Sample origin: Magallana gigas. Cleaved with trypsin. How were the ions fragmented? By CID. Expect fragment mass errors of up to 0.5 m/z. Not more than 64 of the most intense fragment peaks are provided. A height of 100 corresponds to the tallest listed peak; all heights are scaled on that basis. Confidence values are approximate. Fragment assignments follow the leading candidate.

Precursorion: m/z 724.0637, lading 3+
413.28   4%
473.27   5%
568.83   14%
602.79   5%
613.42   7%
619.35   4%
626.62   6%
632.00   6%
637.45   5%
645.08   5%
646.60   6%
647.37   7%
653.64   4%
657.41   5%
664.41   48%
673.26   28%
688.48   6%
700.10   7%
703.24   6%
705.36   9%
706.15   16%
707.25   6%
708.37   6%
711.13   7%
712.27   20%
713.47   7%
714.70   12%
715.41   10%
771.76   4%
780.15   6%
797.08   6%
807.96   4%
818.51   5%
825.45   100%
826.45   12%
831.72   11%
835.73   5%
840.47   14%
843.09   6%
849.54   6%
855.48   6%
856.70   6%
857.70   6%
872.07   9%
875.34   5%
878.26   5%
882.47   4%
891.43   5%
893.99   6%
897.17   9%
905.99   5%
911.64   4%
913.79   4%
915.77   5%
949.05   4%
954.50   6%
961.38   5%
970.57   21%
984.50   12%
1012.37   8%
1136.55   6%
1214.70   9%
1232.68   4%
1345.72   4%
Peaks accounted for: y5 613.42, y7 825.45, y16^2 849.54, y17^2 905.99, b4 473.27, b9 961.38, b12 1232.68, b13 1345.72, b13^2 673.26, y16-18^2 840.47, y17-18^2 897.17, y18-18^2 970.57, b7-17 715.41, b12-18 1214.70, b13-18^2 664.41, y7+i 826.45
Candidate: VLFISTANDIGTIPDPLLDR
Assignment confidence: 0.90
Molecular formula: C98H160N24O31
Calculated mass: 2169.1681 Da
Precursor error: +0.5 ppm
Bonds covered: 6 of 19
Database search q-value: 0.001
Order not fixed by the main ion series: V1-F3, S5-D9, I10-T12, P14-D15, P16-R20